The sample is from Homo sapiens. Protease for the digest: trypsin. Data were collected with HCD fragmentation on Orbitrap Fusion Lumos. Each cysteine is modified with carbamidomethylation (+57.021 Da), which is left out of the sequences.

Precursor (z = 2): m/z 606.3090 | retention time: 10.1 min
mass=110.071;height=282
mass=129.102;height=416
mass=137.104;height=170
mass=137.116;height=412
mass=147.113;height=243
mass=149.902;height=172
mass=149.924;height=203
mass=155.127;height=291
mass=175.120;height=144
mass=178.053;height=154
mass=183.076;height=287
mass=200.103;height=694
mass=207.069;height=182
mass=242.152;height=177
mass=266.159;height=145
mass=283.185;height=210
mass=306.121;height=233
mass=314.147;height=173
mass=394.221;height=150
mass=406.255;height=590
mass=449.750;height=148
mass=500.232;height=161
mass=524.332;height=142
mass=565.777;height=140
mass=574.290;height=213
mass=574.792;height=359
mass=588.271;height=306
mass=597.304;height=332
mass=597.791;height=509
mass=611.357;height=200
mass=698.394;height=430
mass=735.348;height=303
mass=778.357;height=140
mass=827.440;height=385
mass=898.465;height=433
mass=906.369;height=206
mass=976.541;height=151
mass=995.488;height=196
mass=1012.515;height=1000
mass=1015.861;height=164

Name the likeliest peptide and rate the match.
AQNAESSLQQK[Label:13C(6)15N(2)]
Estimated probability: 0.99
Could also be: -

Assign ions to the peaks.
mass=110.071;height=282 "?"
mass=129.102;height=416 "?"
mass=137.104;height=170 "?"
mass=137.116;height=412 "y(1)-H2O+"
mass=147.113;height=243 "?"
mass=149.902;height=172 "?"
mass=149.924;height=203 "?"
mass=155.127;height=291 "y(1)+"
mass=175.120;height=144 "?"
mass=178.053;height=154 "?"
mass=183.076;height=287 "b(2)-NH3+"
mass=200.103;height=694 "b(2)+"
mass=207.069;height=182 "?"
mass=242.152;height=177 "int. LQ"
mass=266.159;height=145 "y(2)-NH3+"
mass=283.185;height=210 "y(2)+"
mass=306.121;height=233 "?"
mass=314.147;height=173 "b(3)+"
mass=394.221;height=150 "y(3)-NH3+"
mass=406.255;height=590 "?"
mass=449.750;height=148 "?"
mass=500.232;height=161 "?"
mass=524.332;height=142 "y(4)+"
mass=565.777;height=140 "?"
mass=574.290;height=213 "?"
mass=574.792;height=359 "?"
mass=588.271;height=306 "?"
mass=597.304;height=332 "parent-H2O++"
mass=597.791;height=509 "parent-NH3++"
mass=611.357;height=200 "y(5)+"
mass=698.394;height=430 "y(6)+"
mass=735.348;height=303 "?"
mass=778.357;height=140 "?"
mass=827.440;height=385 "y(7)+"
mass=898.465;height=433 "y(8)+"
mass=906.369;height=206 "?"
mass=976.541;height=151 "?"
mass=995.488;height=196 "y(9)-NH3+"
mass=1012.515;height=1000 "y(9)+"
mass=1015.861;height=164 "?"

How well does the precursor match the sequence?
With a calculated m/z of 606.3089, the error comes to +0.1 ppm.